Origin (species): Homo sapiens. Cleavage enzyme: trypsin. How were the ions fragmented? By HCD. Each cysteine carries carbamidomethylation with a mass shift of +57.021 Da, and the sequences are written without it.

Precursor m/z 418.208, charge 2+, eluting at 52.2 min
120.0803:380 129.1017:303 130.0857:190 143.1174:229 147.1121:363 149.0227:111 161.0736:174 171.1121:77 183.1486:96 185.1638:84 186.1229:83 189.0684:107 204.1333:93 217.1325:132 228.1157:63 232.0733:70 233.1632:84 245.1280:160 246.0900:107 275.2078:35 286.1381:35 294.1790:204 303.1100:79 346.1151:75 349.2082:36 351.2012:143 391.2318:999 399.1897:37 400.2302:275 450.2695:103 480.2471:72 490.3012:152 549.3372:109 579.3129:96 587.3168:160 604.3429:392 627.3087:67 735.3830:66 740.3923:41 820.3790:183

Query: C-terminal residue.
Lysine, written K.

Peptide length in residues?
It has 7 residues.

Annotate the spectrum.
y1 at 147.1121, y2 at 294.1790, y3 at 391.2318, y4 at 490.3012, y5 at 604.3429, y6 at 735.3830, b2 at 232.0733, b3 at 346.1151, y1-H2O at 129.1017, y1-NH3 at 130.0857, y5-NH3 at 587.3168, internal-PF-CO at 217.1325, internal-PF at 245.1280, internal-MN at 246.0900, imm F at 120.0803

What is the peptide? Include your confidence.
  [Carbamyl]-GMNVPFK, confident

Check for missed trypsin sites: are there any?
None.

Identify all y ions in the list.
y1, y2, y3, y4, y5 and y6.

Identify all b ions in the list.
b2 and b3.